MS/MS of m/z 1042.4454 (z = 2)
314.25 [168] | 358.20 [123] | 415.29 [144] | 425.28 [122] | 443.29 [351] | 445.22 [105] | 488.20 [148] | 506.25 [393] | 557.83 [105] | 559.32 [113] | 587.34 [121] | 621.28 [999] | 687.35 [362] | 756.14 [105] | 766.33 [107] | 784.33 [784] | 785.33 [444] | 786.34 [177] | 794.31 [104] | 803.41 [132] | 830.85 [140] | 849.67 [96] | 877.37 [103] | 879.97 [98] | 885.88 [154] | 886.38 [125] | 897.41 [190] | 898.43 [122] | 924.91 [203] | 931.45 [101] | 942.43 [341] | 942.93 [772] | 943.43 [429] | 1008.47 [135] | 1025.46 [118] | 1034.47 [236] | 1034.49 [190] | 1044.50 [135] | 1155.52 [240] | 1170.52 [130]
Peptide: TVIEDENEEQIYDDEDK
Certainty: 99%
Lower-ranked matches: n/a
Elemental formula: C86H130N20O40; Theoretical neutral mass: 2082.8753 Da; Precursor error: +0.4 ppm; Bond coverage: 9 of 16; Protein match: Origin recognition complex subunit 1 (ORC1, P54784); Protein positions: 733-749; Precursor neutral mass: 2082.876 Da; Order not fixed by the main ion series: T1-V2, D5-E6, N7-E9, D14-K17
Fragment ions:
- 506.25: y4
- 621.28: y5
- 784.33: y6
- 897.41: y7
- 1025.46: y8
- 885.88: y14 2+
- 942.43: y15 2+
- 314.25: b3
- 443.29: b4
- 687.35: b6
- 488.20: y4-H2O
- 766.33: y6-H2O
- 1008.47: y8-NH3
- 425.28: b4-H2O
- 1170.52: b10-NH3
- 415.29: a4
- 785.33: y6 isotope
- 898.43: y7 isotope

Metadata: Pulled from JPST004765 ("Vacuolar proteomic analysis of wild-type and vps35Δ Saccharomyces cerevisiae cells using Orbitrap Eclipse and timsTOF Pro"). The biological source of the sample is Saccharomyces cerevisiae. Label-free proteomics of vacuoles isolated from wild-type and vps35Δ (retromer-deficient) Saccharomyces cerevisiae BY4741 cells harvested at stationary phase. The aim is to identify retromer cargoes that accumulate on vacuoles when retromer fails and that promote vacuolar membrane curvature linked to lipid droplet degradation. Experimental condition: strain: BY4741; material: isolated vacuoles; genotype: vps35 deletion; time: stationary phase. Digestion: trypsin. Low-resolution MS/MS; allow 0.5 m/z on fragment masses.